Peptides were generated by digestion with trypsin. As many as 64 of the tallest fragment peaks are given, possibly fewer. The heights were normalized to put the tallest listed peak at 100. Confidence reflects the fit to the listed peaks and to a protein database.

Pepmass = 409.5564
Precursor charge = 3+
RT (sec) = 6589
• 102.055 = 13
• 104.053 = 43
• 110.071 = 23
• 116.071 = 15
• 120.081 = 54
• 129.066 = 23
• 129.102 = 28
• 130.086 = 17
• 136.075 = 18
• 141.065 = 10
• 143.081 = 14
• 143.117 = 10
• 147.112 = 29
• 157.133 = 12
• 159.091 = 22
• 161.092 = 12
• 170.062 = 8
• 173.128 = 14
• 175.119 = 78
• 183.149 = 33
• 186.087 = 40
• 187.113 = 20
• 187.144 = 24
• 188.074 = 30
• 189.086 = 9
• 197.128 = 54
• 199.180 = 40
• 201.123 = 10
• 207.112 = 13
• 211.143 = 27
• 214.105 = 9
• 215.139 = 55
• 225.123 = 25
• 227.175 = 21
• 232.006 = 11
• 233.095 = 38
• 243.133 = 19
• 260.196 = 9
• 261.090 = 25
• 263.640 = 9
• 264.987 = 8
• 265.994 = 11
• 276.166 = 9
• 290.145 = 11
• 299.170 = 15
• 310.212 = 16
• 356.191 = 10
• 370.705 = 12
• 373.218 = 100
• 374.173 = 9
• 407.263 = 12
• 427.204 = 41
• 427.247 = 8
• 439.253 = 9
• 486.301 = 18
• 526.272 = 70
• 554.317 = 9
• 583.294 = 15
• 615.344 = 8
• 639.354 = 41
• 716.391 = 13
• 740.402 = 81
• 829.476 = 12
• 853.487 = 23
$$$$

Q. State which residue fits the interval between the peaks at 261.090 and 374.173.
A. The match is leucine or isoleucine (L/I): gap 113.083, residue mass 113.084.

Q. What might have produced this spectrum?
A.
1. MELLTIVHDR, 0.99

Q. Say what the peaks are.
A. immonium E 102.055; immonium M 104.053; immonium H 110.071; y1 175.119; y3++ 214.105; a2 233.095; b2 261.090; y4++ 263.640; y2 290.145; y6++ 370.705; b3 374.173; y3 427.204; y7++ 427.247; y4 526.272; y5 639.354; y6 740.402; y7 853.487